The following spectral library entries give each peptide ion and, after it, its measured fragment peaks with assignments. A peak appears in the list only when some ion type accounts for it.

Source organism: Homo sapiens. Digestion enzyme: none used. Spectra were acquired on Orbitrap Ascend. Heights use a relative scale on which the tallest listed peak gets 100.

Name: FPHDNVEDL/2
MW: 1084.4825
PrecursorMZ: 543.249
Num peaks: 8
120.081 100 immonium F
132.102 33 y1
229.119 19 y2-H2O
247.129 70 y2
466.205 21 internal HDNV
611.260 25 b5
839.373 99 b7
954.391 70 b8
Chance of being right: 99%